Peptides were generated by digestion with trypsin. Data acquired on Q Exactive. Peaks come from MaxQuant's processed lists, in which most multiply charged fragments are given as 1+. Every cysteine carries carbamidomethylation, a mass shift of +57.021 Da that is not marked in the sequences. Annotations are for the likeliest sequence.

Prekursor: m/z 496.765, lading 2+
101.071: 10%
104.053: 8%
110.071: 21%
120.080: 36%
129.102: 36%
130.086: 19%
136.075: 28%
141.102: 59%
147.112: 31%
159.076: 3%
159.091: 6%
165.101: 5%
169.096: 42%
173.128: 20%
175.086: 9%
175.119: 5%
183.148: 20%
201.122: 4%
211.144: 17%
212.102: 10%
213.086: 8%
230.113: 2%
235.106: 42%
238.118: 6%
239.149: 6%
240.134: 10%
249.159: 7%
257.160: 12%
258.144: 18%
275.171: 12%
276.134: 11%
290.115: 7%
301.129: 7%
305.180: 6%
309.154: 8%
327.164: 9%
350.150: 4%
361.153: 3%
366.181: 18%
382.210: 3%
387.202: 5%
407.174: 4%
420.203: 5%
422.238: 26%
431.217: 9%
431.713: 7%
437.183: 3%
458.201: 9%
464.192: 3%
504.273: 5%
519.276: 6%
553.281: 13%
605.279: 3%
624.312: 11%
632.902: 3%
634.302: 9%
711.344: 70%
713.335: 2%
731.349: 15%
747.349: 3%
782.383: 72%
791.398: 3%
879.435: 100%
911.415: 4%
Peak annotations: imm(Q) (101.07); imm(M) (104.05); imm(F) (120.08); y1-H2O (129.10); y1-NH3 (130.09); PA-CO internal (141.10); y1 (147.11); AS internal (159.08); PA internal (169.10); a2 (183.15); b2 (211.14); ASA-H2O internal (212.10); ASA internal (230.11); y2-H2O (257.16); y2-NH3 (258.14); y2 (275.17); FQ internal (276.13); SAM internal (290.12); PASA internal (327.16); AMF internal (350.15); ASAM internal (361.15); MFQ internal (407.17); y3 (422.24); y8-H2O^2+ (431.22); y8-NH3^2+ (431.71); SAMF internal (437.18); y4 (553.28); y5 (624.31); y6 (711.34); y7 (782.38); y8 (879.44)
Hits: {"LPASAMFQK": "99%"}
Molecular formula: C45H73N11O12S
Bonds covered: 8 of 8
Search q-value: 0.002
Neutral mass: 991.515 Da